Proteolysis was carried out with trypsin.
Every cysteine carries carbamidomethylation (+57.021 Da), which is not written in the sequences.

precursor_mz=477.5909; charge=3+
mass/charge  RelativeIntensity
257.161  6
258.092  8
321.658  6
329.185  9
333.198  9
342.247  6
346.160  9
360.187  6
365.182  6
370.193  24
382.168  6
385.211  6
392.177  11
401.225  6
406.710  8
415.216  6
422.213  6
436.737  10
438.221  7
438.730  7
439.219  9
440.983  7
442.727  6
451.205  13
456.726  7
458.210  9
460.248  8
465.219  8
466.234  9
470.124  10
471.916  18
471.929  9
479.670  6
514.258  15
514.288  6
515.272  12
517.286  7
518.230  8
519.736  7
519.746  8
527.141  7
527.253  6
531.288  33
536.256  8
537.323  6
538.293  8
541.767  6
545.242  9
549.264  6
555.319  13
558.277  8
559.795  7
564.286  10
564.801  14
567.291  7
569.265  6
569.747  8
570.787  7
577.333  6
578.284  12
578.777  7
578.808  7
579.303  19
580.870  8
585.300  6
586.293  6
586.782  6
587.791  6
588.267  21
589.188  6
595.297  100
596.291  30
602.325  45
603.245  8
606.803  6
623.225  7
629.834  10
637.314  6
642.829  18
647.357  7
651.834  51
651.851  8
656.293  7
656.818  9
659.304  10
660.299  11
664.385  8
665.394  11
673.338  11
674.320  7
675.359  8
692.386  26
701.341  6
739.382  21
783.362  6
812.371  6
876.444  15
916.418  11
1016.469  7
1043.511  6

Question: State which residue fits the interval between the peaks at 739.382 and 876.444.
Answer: Gap 137.062: histidine (H), residue mass 137.059.

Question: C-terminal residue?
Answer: Lysine (K)

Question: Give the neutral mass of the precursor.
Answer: (m/z − 1.00728) × 3 = 1429.751 Da.

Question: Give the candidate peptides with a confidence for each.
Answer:
* KLGQGAHHAAGQAGK (99%)

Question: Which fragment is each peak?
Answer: {"y5": 460.248, "y6 +A": 531.288, "y7 +A": 602.325, "y8 +H": 739.382, "y8++": 370.193, "y9 +H": 876.444, "y9++": 438.730, "y13++": 595.297, "y14++ +L": 651.834, "b6": 555.319, "b7 +H": 692.386, "b12++": 578.808, "b14++ +AG": 642.829, "y3-H2O": 257.161, "y6-NH3": 514.258, "y7-NH3": 585.300, "y12-NH3++": 558.277, "y13-NH3++": 586.782, "b6-H2O": 537.323, "b6-NH3": 538.293, "b7-NH3": 675.359, "b8-NH3++": 406.710, "a7": 664.385, "parent-NH3+++": 471.916, "int. AHH": 346.160}

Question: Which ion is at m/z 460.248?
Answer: m/z 460.248 is assigned as y5, that is, the last 5 residues (GQAGK), charge 1+.

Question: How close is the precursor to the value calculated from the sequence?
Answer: Referenced to the computed m/z of 477.5919, the error is -2.1 ppm.

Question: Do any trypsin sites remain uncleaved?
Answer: The missed-cleavage count is 1, with no cut after K1.

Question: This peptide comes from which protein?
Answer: Suprabasin (SBSN, Q6UWP8), residues 511 to 525.